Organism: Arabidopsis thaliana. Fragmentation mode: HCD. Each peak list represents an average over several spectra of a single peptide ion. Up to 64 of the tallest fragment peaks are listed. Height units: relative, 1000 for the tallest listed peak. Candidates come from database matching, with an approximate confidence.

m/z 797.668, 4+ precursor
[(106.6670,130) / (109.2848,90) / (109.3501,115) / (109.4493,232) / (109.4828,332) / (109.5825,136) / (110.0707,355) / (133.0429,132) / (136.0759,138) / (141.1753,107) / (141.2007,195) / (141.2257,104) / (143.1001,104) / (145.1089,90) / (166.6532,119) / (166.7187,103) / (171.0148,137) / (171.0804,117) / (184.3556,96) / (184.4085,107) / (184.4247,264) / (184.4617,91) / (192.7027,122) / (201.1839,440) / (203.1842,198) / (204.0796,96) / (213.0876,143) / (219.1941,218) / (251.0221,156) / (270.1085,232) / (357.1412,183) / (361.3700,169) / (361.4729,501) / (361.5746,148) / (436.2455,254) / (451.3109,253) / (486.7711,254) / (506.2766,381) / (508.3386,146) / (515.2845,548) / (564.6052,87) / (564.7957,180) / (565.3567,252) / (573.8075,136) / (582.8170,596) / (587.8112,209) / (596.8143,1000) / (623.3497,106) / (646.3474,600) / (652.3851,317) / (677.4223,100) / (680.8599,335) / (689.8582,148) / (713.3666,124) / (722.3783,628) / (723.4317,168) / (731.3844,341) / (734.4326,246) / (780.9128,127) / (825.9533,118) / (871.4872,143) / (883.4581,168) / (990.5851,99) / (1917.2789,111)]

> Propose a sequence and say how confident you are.
(+304.21)-STLAGHTGYVSTVAVSPDGSLC(+57.02)ASGGK(+304.21)
Estimated confidence: almost certain, 99%

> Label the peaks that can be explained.
b9++ at 596.8143, b10++ at 646.3474, b8++ at 515.2845, b8-H2O++ at 506.2766, immonium H at 110.0707, b12-H2O++ at 731.3844, b11-H2O++ at 680.8599, y4+ at 652.3851, b6++ at 436.2455, b7++ at 486.7711, y1+ at 451.3109, y3+ at 565.3567, b5+ at 734.4326, int(PDG) at 270.1085, b9-H2O++ at 587.8112, int(SPDG) at 357.1412, y5+ at 723.4317, y6+ at 883.4581, b11++ at 689.8582, y2+ at 508.3386, b6+ at 871.4872, int(PD) at 213.0876, immonium Y at 136.0759, immonium C(cam) at 133.0429, b13-H2O++ at 780.9128, b4+ at 677.4223

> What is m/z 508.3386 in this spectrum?
That peak, m/z 508.3386, is y2+: the last 2 residues (GK), charge 1+.

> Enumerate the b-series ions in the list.
b4, b5, b6, b7, b8, b9, b10 and b11.